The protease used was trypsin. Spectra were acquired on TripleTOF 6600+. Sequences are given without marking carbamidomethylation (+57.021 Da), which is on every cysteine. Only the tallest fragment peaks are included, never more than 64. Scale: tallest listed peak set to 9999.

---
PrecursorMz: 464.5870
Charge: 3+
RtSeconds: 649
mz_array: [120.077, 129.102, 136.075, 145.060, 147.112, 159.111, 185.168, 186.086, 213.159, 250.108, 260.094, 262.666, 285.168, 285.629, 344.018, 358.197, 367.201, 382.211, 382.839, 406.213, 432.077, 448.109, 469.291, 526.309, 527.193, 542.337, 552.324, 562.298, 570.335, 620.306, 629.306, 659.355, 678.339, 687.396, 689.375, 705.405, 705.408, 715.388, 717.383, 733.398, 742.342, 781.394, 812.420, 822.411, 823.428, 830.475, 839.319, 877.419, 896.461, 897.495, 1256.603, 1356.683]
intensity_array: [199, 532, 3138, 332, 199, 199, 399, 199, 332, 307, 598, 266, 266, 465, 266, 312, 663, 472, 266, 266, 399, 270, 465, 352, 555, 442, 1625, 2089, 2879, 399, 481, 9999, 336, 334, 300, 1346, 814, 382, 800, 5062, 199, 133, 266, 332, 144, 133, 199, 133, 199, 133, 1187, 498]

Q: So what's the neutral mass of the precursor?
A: 1390.739 Da [(m/z − 1.00728) × 3].

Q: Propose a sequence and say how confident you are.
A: {"IRQATYPGVQMK": 0.99}

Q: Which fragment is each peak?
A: y1-H2O at 129.102, imm. Y at 136.075, y1 at 147.112, internal RQ at 285.168, b6-H2O++ at 358.197, b6++ at 367.201, internal PGVQ at 382.211, y3 at 406.213, b4 at 469.291, a5 at 542.337, b5-H2O at 552.324, y5 at 562.298, b5 at 570.335, y6 at 659.355, a6 at 705.405, b6-H2O at 715.388, b6 at 733.398, y7 at 822.411

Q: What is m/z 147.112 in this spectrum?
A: m/z 147.112 is identified as y1, representing the last residue (K), charge 1+.

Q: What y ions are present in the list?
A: y1, y3, y5, y6 and y7.